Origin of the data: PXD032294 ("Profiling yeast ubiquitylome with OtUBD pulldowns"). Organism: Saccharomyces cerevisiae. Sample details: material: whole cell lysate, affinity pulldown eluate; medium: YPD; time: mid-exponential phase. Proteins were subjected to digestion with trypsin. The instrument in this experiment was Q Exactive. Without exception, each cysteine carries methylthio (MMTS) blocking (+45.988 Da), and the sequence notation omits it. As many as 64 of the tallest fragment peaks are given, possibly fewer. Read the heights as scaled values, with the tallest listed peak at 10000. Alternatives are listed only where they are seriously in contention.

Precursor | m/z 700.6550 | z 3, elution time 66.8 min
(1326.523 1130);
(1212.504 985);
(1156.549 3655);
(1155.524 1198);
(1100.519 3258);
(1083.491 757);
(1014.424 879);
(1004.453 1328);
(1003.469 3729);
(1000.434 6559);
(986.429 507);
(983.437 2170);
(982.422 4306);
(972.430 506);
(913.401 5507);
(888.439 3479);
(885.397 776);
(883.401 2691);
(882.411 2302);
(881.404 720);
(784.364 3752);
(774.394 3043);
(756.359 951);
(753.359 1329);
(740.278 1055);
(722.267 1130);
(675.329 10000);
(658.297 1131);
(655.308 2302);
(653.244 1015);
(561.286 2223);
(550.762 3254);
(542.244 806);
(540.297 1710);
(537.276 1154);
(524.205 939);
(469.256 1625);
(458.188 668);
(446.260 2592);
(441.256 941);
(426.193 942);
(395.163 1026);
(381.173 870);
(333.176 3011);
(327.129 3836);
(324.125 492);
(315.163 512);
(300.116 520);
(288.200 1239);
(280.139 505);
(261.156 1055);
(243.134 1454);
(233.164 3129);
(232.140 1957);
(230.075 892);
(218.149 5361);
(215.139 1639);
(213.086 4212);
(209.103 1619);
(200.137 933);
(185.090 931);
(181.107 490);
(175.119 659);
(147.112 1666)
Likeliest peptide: FIAHADEESPDNVNDIDAK 99%
Monoisotopic mass: 2098.9443 Da
Share of listed intensity explained: 69%
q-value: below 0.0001
Protein's organism: Saccharomyces cerevisiae
Residues the ladder does not order: F1-I2, A3-H4, A5-E7
Ion assignments: 147.112 y1, 181.107 AH-CO internal, 185.090 SP internal, 200.137 y2-H2O, 209.103 AH internal, 213.086 PD internal, 218.149 y2, 230.075 DN internal, 233.164 a2, 261.156 b2, 280.139 AHA internal, 300.116 SPD internal, 315.163 y3-H2O, 327.129 PDN internal, 333.176 y3, 441.256 a4, 446.260 y4, 458.188 NDID internal, 469.256 b4, 542.244 y10-NH3(2+), 550.762 y10(2+), 561.286 y5, 658.297 y6-NH3, 675.329 y6, 774.394 y7, 784.364 b7, 888.439 y8, 913.401 b8, 982.422 b9-H2O, 986.429 y9-NH3, 1000.434 b9, 1003.469 y9, 1083.491 y10-NH3, 1100.519 y10, 1212.504 b11